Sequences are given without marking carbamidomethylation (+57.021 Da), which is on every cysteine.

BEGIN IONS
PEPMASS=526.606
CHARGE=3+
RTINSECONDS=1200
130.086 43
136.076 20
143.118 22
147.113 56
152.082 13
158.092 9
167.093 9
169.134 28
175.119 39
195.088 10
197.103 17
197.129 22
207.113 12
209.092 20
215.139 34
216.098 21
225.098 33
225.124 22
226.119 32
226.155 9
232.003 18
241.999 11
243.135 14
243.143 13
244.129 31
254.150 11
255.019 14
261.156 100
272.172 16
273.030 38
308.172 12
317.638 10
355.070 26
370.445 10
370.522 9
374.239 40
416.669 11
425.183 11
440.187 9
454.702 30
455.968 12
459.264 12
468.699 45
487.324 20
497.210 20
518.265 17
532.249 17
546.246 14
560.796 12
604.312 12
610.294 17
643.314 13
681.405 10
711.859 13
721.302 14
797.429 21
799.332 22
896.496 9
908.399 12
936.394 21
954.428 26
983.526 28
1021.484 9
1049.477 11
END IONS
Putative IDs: {"(ac)-LSQSHSNTGHIINK": "confident"}
Calculated mass: 1576.7958 Da | Share of listed intensity explained: 39% | Organism: Homo sapiens | Measured neutral mass: 1576.796 Da | Order taken from the database: N7-T8
Ion assignments: y1-NH3 at 130.086, y1 at 147.113, a2 at 215.139, b2-H2O at 225.124, b2 at 243.135, y2-H2O at 243.143, y2-NH3 at 244.129, y2 at 261.156, int(GHI) at 308.172, y3 at 374.239, int(SQSH) at 440.187, y4 at 487.324, b10++ at 546.246, y10++ at 560.796, y11++ at 604.312, y6 at 681.405, y13++ at 711.859, y8 at 896.496, b9 at 954.428, y9 at 983.526

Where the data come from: This sample is of Homo sapiens origin. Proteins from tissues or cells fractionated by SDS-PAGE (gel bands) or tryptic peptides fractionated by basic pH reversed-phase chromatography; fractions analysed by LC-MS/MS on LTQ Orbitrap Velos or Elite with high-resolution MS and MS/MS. Conditions of this sample: clinical group: histologically normal; time: fetal; material: heart; extract: SDS-PAGE gel protein fractionation; method: gel fractionation, LTQ Orbitrap Velos; fraction: 16. The digest was prepared with trypsin. Fragmentation was done with HCD.